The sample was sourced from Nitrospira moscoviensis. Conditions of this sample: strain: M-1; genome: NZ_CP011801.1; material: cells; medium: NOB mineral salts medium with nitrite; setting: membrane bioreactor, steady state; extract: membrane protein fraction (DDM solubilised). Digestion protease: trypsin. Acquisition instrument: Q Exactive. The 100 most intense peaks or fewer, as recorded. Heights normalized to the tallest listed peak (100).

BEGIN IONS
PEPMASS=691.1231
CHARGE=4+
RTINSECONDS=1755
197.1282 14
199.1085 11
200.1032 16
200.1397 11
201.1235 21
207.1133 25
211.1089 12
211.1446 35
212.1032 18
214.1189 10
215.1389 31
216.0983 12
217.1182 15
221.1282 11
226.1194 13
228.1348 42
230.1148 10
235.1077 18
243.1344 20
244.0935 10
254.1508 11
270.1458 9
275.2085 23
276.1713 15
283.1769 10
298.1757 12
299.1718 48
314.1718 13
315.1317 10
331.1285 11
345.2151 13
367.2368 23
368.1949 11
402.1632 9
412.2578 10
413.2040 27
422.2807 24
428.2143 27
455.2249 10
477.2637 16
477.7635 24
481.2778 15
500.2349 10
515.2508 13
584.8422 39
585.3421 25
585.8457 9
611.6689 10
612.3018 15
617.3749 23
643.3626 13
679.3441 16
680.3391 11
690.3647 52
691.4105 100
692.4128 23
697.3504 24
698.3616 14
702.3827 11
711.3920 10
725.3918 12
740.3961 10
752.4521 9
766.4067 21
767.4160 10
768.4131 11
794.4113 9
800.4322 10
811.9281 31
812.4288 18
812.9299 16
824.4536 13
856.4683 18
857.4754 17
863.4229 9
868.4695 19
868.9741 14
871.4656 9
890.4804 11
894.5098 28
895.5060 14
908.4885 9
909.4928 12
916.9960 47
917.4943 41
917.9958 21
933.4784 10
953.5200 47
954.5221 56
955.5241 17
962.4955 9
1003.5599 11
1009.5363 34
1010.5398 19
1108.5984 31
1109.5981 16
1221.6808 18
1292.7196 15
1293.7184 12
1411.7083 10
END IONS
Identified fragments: y2 (275.2085), y3 (422.2807), y6 (766.4067), y7 (894.5098), y8 (1009.5363), y9 (1108.5984), y10 (1221.6808), y11 (1292.7196), y13++ (768.4131), y14++ (811.9281), y15++ (868.4695), y16++ (916.9960), y16+++ (611.6689), b2 (228.1348), b3 (299.1718), b4 (412.2578), y12-NH3++ (702.3827), y16-NH3++ (908.4885), b2-NH3 (211.1089), b7-H2O (697.3504), a2 (200.1397), internal PLS (298.1757), internal ALE (314.1718), internal DQA (315.1317), internal SDQ (331.1285), internal SDQA (402.1632), internal PLSD (413.2040), internal NALE (428.2143), internal PLSDQA (612.3018), y6 iso1 (767.4160), y14++ iso1 (812.4288), y14++ iso2 (812.9299), y15++ iso1 (868.9741), y7 iso1 (895.5060), y16++ iso1 (917.4943), y16++ iso2 (917.9958), y8 iso1 (1010.5398), y9 iso1 (1109.5981), y11 iso1 (1293.7184)
Assignment: INALESSLTPLSDQALVDKTQDFKK [high]
Precursor mass error: +3.2 ppm
Source protein: Protein translocase subunit SecA (secA, A0A0K2G7Q5)
Residues: 28-52
Organism: Nitrospira moscoviensis